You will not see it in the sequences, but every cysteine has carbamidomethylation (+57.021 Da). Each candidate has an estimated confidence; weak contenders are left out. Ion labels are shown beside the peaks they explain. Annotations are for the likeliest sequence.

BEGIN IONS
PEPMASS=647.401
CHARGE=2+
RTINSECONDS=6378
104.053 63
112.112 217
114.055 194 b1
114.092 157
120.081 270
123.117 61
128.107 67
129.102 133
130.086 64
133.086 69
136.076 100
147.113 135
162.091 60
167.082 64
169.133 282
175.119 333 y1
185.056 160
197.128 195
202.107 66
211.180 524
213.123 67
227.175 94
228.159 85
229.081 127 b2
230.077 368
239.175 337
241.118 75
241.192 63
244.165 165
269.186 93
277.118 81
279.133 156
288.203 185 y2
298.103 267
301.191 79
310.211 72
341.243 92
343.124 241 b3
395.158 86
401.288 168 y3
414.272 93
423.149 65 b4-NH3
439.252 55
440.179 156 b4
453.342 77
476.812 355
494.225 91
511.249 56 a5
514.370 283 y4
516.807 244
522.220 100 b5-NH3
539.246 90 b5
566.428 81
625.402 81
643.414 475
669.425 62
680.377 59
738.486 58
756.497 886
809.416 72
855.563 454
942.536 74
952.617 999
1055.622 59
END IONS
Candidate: [Acetyl]-ADNPVLKLLLR - 0.99
Matched intensity: 18%
Protein match: Phenylalanine--tRNA ligase alpha subunit (Farsa, Q4FJQ2)
Organism: Mus musculus

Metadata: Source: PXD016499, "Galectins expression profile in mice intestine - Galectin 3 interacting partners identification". The biological source of the sample is Mus musculus. Sample details: strain: C57BL/6; material: jejunum enterocytes. Digested with trypsin. Ions fragmented via HCD.